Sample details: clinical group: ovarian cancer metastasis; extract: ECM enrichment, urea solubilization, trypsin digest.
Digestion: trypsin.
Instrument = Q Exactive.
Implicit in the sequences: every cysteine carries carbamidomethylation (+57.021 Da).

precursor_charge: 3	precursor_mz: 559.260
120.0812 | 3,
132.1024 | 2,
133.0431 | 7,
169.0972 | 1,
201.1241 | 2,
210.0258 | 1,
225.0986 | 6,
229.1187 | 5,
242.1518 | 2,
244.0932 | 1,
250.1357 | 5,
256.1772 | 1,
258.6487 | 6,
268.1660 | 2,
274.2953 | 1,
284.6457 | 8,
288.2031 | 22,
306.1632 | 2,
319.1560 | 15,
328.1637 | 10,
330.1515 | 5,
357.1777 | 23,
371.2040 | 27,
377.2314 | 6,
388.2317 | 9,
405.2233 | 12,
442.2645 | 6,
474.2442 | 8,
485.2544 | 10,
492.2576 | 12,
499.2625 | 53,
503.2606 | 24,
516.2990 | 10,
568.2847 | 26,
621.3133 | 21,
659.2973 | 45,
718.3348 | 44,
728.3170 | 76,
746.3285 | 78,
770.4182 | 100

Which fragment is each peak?
132.10 (y1); 503.26 (y4); 770.42 (y7); 256.18 (b2); 371.20 (b3); 499.26 (b4); 250.14 (b4^2); 659.30 (b5); 330.15 (b5^2); 746.33 (b6); 485.25 (y4-H2O); 728.32 (b6-H2O); 718.33 (a6); 169.10 (internal PA); 225.10 (internal HS); 244.09 (internal DQ); 268.17 (internal PAV); 405.22 (internal PAVH); 492.26 (internal PAVHS); 120.08 (F immonium); 133.04 (C(cam) immonium)

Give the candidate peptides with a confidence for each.
RVDQCSCPAVHSFI
Certainty: 0.99